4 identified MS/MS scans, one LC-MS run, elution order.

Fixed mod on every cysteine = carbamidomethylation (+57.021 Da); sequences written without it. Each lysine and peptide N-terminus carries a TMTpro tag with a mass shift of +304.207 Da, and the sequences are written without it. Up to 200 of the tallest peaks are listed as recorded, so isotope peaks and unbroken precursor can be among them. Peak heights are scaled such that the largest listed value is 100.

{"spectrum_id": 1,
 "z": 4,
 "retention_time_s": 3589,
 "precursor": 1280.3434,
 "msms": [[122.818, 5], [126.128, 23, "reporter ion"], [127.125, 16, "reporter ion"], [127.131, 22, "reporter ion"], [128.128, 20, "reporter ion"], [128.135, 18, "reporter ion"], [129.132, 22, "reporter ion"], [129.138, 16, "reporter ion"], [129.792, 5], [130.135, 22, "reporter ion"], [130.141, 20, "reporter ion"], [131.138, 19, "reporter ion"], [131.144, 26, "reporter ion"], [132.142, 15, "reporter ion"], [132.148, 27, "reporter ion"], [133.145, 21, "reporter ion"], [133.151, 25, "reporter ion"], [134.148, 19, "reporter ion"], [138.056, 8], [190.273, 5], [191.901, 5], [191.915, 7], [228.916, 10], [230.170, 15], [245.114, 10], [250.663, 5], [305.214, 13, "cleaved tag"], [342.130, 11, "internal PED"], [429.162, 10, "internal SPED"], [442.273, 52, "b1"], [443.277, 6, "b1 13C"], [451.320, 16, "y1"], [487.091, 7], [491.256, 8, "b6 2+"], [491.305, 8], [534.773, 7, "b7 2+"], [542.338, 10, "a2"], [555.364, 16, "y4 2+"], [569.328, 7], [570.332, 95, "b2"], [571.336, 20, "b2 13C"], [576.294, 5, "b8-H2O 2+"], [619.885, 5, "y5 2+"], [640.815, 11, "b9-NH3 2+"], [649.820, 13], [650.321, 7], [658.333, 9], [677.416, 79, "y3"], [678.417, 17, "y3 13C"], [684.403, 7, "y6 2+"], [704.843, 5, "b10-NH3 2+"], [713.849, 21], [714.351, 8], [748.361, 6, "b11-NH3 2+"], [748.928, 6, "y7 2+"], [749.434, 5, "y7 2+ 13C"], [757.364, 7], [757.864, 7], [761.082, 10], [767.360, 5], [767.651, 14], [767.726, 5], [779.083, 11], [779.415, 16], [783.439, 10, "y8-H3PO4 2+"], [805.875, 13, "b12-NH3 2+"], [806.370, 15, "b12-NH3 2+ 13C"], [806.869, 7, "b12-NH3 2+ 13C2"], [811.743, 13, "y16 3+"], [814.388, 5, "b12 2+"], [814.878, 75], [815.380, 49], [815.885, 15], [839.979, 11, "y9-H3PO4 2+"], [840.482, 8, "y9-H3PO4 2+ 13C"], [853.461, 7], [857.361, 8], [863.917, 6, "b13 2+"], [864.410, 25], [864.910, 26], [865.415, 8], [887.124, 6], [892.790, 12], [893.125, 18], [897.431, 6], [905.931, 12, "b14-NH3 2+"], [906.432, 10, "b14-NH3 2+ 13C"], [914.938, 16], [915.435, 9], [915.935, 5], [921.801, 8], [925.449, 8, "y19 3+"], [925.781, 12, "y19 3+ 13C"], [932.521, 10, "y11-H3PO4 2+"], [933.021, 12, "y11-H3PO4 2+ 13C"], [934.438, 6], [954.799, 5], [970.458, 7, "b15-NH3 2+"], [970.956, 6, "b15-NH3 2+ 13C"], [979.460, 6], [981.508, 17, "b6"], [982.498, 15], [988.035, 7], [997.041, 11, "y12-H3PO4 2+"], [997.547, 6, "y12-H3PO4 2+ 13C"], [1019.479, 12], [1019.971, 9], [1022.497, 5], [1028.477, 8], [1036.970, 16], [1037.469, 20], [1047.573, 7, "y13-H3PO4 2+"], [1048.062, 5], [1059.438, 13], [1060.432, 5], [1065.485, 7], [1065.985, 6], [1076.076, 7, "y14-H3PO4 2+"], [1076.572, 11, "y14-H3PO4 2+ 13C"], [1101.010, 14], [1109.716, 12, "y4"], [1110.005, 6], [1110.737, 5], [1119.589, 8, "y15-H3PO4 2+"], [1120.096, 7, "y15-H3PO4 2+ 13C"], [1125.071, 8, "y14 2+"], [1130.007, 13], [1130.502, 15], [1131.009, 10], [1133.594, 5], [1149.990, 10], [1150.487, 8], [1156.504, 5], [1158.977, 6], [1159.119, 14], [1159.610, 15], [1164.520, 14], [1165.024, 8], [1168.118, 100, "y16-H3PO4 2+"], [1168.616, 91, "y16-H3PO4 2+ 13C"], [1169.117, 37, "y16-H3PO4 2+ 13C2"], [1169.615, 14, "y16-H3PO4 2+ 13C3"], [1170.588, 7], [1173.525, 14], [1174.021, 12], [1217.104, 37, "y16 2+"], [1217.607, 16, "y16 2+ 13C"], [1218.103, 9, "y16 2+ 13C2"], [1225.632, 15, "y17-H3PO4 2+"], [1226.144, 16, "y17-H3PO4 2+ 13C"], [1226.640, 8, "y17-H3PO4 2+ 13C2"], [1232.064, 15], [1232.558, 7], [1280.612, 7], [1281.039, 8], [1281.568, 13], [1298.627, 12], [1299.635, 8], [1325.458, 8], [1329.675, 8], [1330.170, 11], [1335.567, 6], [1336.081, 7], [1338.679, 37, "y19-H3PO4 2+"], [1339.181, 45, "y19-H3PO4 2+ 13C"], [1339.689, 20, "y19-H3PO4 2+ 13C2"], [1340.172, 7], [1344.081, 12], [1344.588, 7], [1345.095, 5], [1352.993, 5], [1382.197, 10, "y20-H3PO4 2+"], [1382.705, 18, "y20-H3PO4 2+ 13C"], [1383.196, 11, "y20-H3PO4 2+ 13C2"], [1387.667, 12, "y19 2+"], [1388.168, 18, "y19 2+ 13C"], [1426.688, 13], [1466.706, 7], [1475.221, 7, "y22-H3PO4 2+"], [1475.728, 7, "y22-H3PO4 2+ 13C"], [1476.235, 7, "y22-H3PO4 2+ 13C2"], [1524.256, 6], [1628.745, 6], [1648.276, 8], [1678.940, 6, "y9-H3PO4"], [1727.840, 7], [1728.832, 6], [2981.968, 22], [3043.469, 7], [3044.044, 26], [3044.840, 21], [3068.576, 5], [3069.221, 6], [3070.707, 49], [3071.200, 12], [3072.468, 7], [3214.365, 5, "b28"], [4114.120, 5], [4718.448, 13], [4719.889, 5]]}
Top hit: HQPGQESTQQSDVTEDGESPEDPSGTEGQLS(ph)EEEKPEK 99%

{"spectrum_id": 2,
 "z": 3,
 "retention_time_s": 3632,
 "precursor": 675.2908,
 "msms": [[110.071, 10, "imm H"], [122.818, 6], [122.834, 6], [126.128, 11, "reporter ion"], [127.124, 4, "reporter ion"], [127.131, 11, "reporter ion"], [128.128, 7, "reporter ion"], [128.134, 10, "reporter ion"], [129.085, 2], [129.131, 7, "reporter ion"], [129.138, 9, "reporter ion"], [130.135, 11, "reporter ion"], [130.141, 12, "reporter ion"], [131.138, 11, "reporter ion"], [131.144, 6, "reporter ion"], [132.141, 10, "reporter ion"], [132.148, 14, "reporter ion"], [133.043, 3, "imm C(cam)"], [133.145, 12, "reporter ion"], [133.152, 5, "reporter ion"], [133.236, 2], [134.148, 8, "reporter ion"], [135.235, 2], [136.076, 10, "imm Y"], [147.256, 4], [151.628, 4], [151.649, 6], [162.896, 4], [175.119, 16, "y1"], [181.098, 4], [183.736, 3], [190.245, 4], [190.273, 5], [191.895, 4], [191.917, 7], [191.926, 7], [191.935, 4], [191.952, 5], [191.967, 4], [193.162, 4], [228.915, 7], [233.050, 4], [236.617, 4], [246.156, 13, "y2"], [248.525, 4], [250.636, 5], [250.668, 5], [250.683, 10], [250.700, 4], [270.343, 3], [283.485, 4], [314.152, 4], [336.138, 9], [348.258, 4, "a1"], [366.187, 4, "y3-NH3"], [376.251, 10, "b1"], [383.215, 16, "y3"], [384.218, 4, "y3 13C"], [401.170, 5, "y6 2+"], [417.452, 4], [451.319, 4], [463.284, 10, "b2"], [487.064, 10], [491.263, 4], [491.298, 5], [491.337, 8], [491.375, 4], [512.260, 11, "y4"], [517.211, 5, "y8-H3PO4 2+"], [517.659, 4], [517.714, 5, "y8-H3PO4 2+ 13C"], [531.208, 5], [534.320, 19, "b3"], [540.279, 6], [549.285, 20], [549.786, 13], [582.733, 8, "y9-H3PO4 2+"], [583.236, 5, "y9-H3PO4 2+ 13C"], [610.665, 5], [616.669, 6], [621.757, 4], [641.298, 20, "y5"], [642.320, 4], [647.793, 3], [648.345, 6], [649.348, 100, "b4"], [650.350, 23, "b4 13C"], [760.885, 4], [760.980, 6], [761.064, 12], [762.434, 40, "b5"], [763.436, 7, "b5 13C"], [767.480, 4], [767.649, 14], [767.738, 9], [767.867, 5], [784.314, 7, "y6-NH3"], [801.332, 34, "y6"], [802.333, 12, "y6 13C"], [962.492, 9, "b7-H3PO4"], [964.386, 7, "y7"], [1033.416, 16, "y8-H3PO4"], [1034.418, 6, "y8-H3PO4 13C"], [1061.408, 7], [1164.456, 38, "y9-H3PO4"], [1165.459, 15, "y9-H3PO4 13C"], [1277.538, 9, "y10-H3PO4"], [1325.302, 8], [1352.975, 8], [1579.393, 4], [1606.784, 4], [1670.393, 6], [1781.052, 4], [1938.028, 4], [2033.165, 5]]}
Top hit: ASADLMS(ph)YCEEHAR 99%

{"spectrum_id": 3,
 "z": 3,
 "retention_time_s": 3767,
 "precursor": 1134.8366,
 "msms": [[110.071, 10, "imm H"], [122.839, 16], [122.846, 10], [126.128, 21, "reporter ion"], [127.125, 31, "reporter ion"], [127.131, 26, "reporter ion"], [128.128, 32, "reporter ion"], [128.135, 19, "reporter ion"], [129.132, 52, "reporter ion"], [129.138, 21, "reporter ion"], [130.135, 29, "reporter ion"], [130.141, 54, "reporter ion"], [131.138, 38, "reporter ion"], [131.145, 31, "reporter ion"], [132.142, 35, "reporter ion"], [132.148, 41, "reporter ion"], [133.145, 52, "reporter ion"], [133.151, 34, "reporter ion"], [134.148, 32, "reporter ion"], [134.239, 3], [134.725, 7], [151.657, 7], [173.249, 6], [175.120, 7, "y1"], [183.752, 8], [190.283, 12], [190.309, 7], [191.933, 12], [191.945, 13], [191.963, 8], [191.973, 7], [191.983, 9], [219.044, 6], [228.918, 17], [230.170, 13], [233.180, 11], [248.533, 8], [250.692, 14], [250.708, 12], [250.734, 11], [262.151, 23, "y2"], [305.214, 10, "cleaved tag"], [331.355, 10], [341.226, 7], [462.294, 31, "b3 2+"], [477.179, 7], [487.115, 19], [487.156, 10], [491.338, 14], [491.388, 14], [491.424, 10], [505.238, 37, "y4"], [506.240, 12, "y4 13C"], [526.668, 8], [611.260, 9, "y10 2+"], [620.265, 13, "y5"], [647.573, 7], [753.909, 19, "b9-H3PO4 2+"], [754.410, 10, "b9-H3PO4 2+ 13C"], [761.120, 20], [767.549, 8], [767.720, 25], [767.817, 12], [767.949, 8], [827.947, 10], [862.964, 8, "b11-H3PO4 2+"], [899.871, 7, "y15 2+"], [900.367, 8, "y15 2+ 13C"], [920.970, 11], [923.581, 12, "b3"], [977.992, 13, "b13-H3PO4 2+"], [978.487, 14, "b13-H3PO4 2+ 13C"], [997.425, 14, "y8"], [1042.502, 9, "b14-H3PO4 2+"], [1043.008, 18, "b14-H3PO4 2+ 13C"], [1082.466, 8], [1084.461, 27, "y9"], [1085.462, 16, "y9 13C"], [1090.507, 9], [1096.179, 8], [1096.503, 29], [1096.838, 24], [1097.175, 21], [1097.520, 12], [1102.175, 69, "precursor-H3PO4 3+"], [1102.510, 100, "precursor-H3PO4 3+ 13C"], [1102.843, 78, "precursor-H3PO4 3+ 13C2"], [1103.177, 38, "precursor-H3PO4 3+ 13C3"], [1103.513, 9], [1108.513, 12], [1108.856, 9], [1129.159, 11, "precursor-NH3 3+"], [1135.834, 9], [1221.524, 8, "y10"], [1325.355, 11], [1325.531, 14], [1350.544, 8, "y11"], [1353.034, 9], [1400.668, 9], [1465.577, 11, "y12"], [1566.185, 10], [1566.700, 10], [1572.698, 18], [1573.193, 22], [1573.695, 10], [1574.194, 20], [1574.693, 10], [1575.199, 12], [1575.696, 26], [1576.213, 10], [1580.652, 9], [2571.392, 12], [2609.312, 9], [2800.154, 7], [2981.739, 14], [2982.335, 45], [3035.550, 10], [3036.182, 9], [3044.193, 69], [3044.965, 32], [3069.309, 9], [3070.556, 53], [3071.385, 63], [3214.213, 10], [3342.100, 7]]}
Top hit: AKDVGS(ph)ENDFADDEHSTFEDNESR 99%

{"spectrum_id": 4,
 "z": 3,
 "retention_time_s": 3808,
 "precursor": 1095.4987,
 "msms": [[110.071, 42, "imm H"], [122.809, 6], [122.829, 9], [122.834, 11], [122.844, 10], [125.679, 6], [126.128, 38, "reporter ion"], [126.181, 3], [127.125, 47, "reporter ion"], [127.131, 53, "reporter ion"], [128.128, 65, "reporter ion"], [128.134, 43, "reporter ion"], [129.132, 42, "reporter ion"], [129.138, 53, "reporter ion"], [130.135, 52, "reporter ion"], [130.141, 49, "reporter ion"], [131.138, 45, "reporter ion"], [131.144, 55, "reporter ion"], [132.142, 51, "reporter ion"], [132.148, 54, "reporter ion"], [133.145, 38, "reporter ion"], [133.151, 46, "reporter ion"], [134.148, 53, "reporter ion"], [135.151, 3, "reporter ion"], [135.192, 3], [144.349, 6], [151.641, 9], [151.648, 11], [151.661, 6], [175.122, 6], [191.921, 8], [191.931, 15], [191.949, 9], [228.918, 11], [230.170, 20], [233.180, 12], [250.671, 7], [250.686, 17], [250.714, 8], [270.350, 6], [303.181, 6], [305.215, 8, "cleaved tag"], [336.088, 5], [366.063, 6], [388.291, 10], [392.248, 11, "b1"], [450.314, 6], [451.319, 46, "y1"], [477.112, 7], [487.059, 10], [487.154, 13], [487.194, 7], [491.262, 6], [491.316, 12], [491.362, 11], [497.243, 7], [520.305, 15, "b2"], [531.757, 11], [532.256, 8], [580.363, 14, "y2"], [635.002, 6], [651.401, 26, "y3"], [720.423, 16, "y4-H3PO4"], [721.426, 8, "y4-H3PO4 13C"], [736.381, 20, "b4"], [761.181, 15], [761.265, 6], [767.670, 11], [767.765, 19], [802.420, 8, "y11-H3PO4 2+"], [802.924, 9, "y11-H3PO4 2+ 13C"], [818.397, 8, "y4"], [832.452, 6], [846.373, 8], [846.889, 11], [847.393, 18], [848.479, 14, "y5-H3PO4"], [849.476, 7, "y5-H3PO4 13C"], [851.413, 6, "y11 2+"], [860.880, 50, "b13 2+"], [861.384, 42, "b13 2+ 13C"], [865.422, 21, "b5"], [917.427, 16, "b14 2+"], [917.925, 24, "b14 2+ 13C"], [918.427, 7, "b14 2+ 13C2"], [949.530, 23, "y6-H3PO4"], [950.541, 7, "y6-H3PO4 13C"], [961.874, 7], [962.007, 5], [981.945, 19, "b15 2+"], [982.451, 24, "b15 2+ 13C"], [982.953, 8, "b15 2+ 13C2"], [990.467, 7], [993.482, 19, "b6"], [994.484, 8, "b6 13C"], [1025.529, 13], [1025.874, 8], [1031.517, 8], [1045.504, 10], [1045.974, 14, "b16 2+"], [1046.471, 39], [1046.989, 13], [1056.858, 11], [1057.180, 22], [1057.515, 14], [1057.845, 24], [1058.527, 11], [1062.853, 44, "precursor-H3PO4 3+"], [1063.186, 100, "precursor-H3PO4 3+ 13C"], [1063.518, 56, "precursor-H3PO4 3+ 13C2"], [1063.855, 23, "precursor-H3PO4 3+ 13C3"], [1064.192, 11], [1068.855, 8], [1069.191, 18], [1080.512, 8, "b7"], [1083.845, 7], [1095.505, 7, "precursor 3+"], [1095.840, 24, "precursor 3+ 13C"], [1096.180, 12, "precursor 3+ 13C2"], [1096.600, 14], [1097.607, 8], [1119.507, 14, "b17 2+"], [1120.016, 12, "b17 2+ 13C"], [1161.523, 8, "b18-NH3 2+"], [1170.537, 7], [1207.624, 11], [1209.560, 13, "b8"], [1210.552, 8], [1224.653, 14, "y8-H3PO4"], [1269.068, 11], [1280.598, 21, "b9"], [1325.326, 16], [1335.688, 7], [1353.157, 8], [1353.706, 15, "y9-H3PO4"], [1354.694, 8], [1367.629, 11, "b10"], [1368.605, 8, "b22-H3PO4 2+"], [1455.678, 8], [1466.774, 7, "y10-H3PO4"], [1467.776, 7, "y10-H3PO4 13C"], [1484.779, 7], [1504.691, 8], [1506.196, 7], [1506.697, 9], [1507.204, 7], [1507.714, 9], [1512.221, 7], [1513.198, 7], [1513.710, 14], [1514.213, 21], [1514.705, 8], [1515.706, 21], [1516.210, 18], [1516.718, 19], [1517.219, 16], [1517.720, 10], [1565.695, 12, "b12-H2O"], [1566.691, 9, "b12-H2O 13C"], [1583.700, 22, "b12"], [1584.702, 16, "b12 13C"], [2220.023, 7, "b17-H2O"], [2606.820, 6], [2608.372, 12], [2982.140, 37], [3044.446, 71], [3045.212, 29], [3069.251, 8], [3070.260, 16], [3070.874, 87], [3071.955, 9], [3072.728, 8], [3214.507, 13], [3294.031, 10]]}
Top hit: SQSEEQSEASSEHLEQFTQS(ph)AEK 90%

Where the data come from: The sample derives from Mus musculus. Experimental condition: material: whole brain; time: postnatal day 21; extract: phosphopeptide immunoaffinity enrichment. Digestion was done with trypsin. Instrument and fragmentation method: Orbitrap Fusion, HCD.